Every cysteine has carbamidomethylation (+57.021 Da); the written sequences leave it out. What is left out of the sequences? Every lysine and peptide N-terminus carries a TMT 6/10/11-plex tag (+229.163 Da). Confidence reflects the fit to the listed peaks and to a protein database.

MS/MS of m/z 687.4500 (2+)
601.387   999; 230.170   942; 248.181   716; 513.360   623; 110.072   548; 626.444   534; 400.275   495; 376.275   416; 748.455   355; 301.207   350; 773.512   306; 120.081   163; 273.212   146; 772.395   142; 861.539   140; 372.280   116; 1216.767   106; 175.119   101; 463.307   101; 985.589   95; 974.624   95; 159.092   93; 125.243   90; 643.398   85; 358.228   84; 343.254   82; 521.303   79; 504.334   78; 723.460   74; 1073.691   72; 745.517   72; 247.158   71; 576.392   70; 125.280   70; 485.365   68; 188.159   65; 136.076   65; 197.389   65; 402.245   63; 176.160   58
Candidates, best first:
1) AVLLFPQK (confidence 99%)
Modified residues: only the fixed ones; Formula: C61[13C]8H114N12[15N]2O14; Calculated monoisotopic mass: 1372.8848 Da; Error: +0.5 ppm; Bond coverage: 7 of 7; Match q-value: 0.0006; Organism: Gadus morhua; Order not shown by the fragments: none
Marked peaks:
- 601.387: y3
- 230.170: whole tag
- 513.360: b3
- 626.444: b4
- 400.275: b2
- 376.275: y1
- 748.455: y4
- 301.207: b1
- 773.512: b5
- 120.081: imm. F
- 273.212: a1
- 861.539: y5
- 372.280: a2
- 974.624: y6
- 504.334: y2
- 1073.691: y7
- 745.517: a5
- 485.365: a3

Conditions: This sample is of Gadus morhua origin. Sample conditions: material: liver. For digestion, trypsin was used. The instrument was Q Exactive, and the fragmentation method was HCD.